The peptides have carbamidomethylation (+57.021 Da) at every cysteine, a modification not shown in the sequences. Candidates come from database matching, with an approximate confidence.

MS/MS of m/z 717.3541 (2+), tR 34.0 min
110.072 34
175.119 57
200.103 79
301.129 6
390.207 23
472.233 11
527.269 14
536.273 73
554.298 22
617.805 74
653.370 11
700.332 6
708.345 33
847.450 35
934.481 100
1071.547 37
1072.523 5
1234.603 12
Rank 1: AQYHSGHVHIER (prob. 99%)
Elemental formula: C62H92N22O18
Theoretical neutral mass: 1432.6960 Da
Error: -1.6 ppm
Explained intensity: 93%
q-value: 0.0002
Protein match: DUF5064 domain-containing protein (PP_0998, Q88P55)
Residues: 22-33
Neutral mass: 1432.694 Da
Annotated peaks:
- y1, 175.119
- y4, 554.298
- y5, 653.370
- y7, 847.450
- y8, 934.481
- y9, 1071.547
- y9^2, 536.273
- y10, 1234.603
- y10^2, 617.805
- b2, 200.103
- y9-H2O^2, 527.269
- parent-H2O^2, 708.345
- YH internal, 301.129
- immonium H, 110.072

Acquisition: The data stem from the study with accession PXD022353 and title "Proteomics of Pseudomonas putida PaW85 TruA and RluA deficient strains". The sample material stems from Pseudomonas putida KT2440. Experimental condition: strain: PaW85 (KT2440 isogenic); material: whole cells; genotype: rluA deletion; medium: M9 glucose + casamino acids; time: mid-log phase. Proteins were digested with trypsin. Data acquired on LTQ Orbitrap XL.